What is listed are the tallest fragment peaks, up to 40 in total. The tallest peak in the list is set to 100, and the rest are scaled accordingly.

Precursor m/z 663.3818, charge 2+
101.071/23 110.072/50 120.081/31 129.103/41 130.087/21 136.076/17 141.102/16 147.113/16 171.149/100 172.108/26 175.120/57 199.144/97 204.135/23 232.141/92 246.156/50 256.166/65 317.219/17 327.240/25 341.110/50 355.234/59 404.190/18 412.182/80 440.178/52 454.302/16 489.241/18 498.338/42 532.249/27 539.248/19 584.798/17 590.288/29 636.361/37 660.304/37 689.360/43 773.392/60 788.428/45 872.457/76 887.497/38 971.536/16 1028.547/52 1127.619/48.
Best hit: VVVGVVIQQGN[+0.9840]GR, probability 98%
PTMs: deamidation on N11
Monoisotopic mass: 1324.7463 Da
Mass error: +2.1 ppm
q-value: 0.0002
Peak identities: 171.149 (a2+) | 199.144 (b2+) | 232.141 (y2+) | 872.457 (y8+) | 256.166 (int. VVG) | 773.392 (y7+) | 355.234 (b4+) | 175.120 (y1+) | 1028.547 (y10+) | 1127.619 (y11+) | 660.304 (y6+) | 532.249 (y5+) | 327.240 (a4+) | 101.071 (imm. Q) | 404.190 (y4+) | 454.302 (b5+) | 971.536 (y9+)

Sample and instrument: Organism: Streptomyces peucetius subsp. caesius. For digestion, trypsin was used. Mass spectrometer Q Exactive HF, fragmentation HCD.